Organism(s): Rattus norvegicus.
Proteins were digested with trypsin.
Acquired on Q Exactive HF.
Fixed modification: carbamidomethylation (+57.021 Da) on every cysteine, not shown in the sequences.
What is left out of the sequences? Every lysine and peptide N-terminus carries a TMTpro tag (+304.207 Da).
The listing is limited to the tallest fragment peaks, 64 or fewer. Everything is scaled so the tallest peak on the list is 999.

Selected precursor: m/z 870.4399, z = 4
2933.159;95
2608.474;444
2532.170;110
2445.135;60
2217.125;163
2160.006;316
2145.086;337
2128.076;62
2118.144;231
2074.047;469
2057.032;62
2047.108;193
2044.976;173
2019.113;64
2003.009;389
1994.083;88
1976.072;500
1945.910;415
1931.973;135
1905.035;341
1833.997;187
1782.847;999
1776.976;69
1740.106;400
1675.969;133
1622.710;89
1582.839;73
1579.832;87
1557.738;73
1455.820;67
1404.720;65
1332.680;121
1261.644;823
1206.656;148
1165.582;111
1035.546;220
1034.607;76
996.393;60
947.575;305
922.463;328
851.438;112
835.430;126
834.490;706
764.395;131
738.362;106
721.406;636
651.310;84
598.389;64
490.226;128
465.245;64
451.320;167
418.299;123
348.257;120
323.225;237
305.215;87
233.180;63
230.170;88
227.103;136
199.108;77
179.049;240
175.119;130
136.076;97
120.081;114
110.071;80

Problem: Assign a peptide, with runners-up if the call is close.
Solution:
  ITSDLLSN[Deamidated]GIDVYPQKEFDEDAEDR 95%

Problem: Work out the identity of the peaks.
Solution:
ion	m/z
immonium F	120.081
immonium Y	136.076
y1	175.119
cleaved tag	305.215
b1	418.299
y4	490.226
b4	721.406
b5	834.490
b6	947.575
y8	996.393
b7	1034.607
b9	1206.656
y10	1557.738
y12	1782.847
y13	1945.910
y14	2044.976
y15	2160.006
y18	2445.135
y19	2532.170

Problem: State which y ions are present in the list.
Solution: y1, y4, y8, y10, y12, y13, y14, y15, y18 and y19.